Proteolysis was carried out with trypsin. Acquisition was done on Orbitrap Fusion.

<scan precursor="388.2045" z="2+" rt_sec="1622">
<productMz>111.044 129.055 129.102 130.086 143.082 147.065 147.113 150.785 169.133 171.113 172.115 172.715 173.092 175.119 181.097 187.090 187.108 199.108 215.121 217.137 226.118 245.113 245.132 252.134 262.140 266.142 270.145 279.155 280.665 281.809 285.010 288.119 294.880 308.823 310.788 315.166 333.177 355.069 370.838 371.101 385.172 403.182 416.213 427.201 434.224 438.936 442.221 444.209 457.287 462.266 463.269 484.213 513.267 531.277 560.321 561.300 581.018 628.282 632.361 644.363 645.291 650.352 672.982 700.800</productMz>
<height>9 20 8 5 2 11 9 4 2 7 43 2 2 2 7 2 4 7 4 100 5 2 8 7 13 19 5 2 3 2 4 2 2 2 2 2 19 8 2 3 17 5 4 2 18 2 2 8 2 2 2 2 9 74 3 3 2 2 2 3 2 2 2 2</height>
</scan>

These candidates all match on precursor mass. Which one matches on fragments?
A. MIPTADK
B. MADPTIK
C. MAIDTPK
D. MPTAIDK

(A)
Compare the matched b and y ions: 8 for A, 2 for B, 2 for C and 3 for D.

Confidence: 0.99
Marked peaks:
mz,ion
129.102,y1-H2O
130.086,y1-NH3
147.113,y1
171.113,internal PT-CO
173.092,internal TA
181.097,internal PT-H2O
199.108,internal PT
217.137,a2
245.113,y2-NH3
245.132,b2
252.134,internal PTA-H2O
262.140,y2
266.142,y5++
270.145,internal PTA
288.119,internal TAD
315.166,y3-H2O
333.177,y3
385.172,internal PTAD
416.213,y4-H2O
434.224,y4
513.267,y5-H2O
531.277,y5
644.363,y6